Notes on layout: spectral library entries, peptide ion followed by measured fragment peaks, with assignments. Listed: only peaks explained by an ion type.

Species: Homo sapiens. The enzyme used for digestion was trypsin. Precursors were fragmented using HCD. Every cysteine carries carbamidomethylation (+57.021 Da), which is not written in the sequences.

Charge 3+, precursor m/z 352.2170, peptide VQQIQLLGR
158.0923	338	y(1)-NH3
175.1190	654	y(1)
211.1066	153	b(2)-NH3
214.1553	128	int(QI-CO)
215.1144	246	y(2)-NH3
221.1443	186	y(4)-NH3++
228.1346	655	b(2)
232.1406	703	y(2)
242.1501	235	int(QI)
257.1235	152	int(QQ)
328.1983	137	a(3)
339.1674	72	b(3)-NH3
345.2244	999	y(3)
356.1930	775	b(3)
441.2812	77	y(4)-NH3
458.3092	941	y(4)
469.2755	244	b(4)
569.3414	338	y(5)-NH3
586.3675	63	y(5)
Match confidence: 0.99

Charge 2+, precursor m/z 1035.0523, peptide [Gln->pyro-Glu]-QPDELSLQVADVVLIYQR
175.1193	117	y(1)
209.0925	112	b(2)
245.0769	446	int(DE)
286.1481	40	y(2)-NH3
303.1775	131	y(2)
324.1193	112	b(3)
358.1620	107	int(DEL)
425.1669	175	a(4)
435.1507	53	b(4)-H2O
449.2144	40	y(3)-NH3
453.1617	610	b(4)
466.2410	999	y(3)
538.2487	72	a(5)
548.2365	80	b(5)-H2O
566.2463	508	b(5)
579.3260	264	y(4)
635.2675	349	b(6)-H2O
653.2781	294	b(6)
692.4080	341	y(5)
748.3517	259	b(7)-H2O
766.3608	83	b(7)
791.4772	234	y(6)
890.5415	164	y(7)
894.4265	69	b(8)
975.4756	37	b(9)-H2O
993.4892	267	b(9)
1005.5732	191	y(8)
1076.6091	492	y(9)
1175.6790	327	y(10)
1278.6193	53	b(12)
1285.7227	38	y(11)-H2O
1303.7405	336	y(11)
1416.8254	157	y(12)
1503.8529	225	y(13)
Match confidence: 0.99

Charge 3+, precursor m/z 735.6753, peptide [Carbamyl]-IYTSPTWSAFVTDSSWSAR
120.0810	696	immonium F
129.1018	808	a(1)
136.0754	928	immonium Y
157.0969	234	b(1)
159.0912	97	immonium W
173.1278	103	int(VT-CO)
175.1191	107	y(1)
199.1069	94	int(PT)
201.1223	80	int(VT)
320.1602	109	b(2)
490.2314	106	b(4)-H2O
693.3289	425	y(6)
808.3517	379	y(7)
909.4011	999	y(8)
1008.4592	350	y(9)
1155.5420	419	y(10)
1226.5747	221	y(11)
1313.6011	215	y(12)
Match confidence: 0.99

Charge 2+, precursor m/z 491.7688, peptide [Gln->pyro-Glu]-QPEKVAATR
175.1190	195	y(1)
181.0971	100	a(2)
209.0921	51	b(2)
240.1342	332	int(EK-H2O)
258.1446	43	int(EK)
276.1657	85	y(2)
323.2057	125	y(6)++
347.2036	227	y(3)
378.7227	28	y(7)-H2O++
418.2407	999	y(4)
466.2311	51	b(4)
482.7670	95	precursor-H2O++
517.3099	680	y(5)
537.3008	102	a(5)
547.2881	113	b(5)-H2O
565.2971	326	b(5)
645.4044	44	y(6)
774.4442	115	y(7)
Match confidence: 0.99